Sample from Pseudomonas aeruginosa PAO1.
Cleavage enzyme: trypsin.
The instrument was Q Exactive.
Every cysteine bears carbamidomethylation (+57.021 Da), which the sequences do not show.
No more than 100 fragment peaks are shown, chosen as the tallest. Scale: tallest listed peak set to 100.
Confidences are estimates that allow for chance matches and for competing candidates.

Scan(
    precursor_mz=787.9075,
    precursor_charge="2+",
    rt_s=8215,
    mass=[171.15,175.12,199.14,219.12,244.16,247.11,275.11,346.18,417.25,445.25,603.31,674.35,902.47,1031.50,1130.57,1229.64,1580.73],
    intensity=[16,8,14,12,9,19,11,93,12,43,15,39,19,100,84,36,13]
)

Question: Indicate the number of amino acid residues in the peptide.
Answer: Peptide length = 14 residues.

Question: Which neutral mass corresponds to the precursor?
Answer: 1573.800 Da, the result of (m/z minus 1.00728) times 2.

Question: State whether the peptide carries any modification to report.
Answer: Yes: oxidation on M3.

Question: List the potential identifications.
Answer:
  VVM(ox)VVEEVAADELR, 99%

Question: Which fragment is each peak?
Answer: y1 175.12, y3 417.25, y5 603.31, y6 674.35, y8 902.47, y9 1031.50, y10 1130.57, y11 1229.64, b2 199.14, b3 346.18, b4 445.25, a2 171.15, int VM(ox)-CO 219.12, int VM(ox) 247.11

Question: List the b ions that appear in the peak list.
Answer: b2, b3 and b4.

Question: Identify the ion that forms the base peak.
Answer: The peak at m/z 1031.50 is assigned to y9, which represents the last 9 residues (EEVAADELR), charge 1+.